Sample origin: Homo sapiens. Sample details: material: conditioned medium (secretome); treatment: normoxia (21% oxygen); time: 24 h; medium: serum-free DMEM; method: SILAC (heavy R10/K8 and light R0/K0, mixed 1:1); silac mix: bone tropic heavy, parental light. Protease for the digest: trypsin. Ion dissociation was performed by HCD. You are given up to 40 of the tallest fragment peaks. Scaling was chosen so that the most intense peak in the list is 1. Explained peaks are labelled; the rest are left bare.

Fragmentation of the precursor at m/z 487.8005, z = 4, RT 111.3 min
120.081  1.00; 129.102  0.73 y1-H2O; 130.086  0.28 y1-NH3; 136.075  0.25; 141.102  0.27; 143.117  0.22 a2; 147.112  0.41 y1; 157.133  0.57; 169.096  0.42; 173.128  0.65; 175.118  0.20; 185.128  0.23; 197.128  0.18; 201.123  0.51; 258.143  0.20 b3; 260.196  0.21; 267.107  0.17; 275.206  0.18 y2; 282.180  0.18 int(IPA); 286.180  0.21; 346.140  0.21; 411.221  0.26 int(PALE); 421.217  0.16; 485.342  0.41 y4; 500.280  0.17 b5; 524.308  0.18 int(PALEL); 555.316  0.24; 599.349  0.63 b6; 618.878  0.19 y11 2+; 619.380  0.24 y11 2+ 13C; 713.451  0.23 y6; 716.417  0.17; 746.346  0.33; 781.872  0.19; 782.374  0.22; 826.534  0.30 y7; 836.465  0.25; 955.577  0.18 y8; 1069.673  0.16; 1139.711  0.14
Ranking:
1) VASKNVIPALELVEPIKK, 99%
Monoisotopic mass: 1947.1768 Da | Backbone bonds with an ion: 10 of 17 | Source protein: Prosaposin (PSAP, P07602) | Location: 287-304 | Organism: Homo sapiens | Measured neutral mass: 1947.173 Da | Order not shown by the fragments: V1-S3, K4-N5, P8-L10, V13-E14, P15-I16